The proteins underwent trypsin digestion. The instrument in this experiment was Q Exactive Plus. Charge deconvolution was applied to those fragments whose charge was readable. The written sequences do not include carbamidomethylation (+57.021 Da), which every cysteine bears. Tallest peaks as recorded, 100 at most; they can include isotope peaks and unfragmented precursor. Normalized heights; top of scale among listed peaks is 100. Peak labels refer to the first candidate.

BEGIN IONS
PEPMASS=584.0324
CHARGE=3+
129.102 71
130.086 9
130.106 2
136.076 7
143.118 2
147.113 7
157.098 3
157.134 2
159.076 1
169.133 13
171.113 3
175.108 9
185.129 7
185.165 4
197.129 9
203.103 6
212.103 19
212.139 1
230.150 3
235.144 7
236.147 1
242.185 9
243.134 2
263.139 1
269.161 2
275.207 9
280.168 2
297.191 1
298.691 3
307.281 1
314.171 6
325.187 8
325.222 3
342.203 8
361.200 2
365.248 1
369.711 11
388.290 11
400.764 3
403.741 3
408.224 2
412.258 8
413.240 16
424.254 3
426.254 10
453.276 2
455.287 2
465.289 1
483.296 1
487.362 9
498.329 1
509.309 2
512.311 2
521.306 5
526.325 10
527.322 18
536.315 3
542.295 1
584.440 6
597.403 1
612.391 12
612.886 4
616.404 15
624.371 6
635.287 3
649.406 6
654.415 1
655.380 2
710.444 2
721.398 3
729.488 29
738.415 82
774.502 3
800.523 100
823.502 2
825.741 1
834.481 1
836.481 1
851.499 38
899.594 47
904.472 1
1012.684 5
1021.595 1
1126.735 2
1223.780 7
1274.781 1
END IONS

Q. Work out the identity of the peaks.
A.
- 147.113: y(1)+
- 275.207: y(2)+
- 388.290: y(3)+
- 487.362: y(4)+
- 616.404: y(5)+
- 729.488: y(6)+
- 365.248: y(6)++
- 800.523: y(7)+
- 400.764: y(7)++
- 899.594: y(8)+
- 1012.684: y(9)+
- 1223.780: y(11)+
- 612.391: y(11)++
- 710.444: y(13)++
- 774.502: y(14)++
- 203.103: b(2)+
- 527.322: b(5)+
- 624.371: b(6)+
- 738.415: b(7)+
- 369.711: b(7)++
- 851.499: b(8)+
- 426.254: b(8)++
- 1021.595: b(10)+
- 129.102: y(1)-H2O+
- 130.086: y(1)-NH3+
- 498.329: y(9)-NH3++
- 314.171: b(3)-NH3+
- 157.098: b(3)-H2O++
- 509.309: b(5)-H2O+
- 361.200: b(7)-NH3++
- 834.481: b(8)-NH3+
- 175.108: a(2)+
- 823.502: a(8)+
- 143.118: internal-VA-CO
- 157.134: internal-AL-CO
- 169.133: internal-PV-CO
- 171.113: internal-VA
- 185.129: internal-AL
- 197.129: internal-PV
- 212.103: internal-PN
- 212.139: internal-TK-H2O
- 230.150: internal-TK
- 242.185: internal-LK
- 243.134: internal-LE
- 325.187: internal-PNI
- 325.222: internal-KPV
- 342.203: internal-LEV
- 408.224: internal-PVPN
- 413.240: internal-VALE
- 424.254: internal-VPNI
- 455.287: internal-LEVL
- 521.306: internal-PVPNI
- 130.106: y(1)-H2O+ iso1

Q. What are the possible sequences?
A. TTKPVPNIVALEVLKK - 99%

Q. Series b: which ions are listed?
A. b2, b5, b6, b7, b8 and b10.